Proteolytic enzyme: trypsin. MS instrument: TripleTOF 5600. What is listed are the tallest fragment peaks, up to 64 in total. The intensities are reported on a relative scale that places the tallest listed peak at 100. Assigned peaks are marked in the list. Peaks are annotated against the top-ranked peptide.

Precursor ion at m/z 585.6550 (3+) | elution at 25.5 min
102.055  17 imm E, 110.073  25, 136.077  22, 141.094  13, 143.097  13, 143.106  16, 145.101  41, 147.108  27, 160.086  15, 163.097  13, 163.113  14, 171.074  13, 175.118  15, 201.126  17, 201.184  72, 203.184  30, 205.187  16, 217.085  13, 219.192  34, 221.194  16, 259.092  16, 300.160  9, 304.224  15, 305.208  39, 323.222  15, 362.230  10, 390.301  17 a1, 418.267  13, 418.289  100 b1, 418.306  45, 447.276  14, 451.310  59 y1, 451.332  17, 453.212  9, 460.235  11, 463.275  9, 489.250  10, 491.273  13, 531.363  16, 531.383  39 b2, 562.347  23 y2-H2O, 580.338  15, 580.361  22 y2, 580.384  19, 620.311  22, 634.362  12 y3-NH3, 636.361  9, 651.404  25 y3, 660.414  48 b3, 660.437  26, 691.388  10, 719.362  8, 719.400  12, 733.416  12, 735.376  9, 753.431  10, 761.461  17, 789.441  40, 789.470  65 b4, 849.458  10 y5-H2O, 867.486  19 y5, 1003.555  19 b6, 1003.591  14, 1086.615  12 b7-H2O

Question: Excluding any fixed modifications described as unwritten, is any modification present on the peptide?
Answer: Yes, it has an iTRAQ 8-plex tag on the N-terminus and an iTRAQ 8-plex tag on K10.

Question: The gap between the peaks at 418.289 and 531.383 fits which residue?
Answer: The interval measures 113.094 and matches leucine or isoleucine (L/I), residue mass 113.084.

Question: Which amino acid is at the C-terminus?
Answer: The residue is lysine (K).

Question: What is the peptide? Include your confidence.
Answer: [+304.2054]-ILEEVDTAEK[+304.2054]
Confidence in the match: 0.99

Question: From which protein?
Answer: Uncharacterized protein (Ahy_B08g093555, A0A444Y6I6), residues 156 to 165 (other genes whose proteins hold it: 1).

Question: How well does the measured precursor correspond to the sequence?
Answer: With a calculated m/z of 585.6714, the error comes to -28.0 ppm.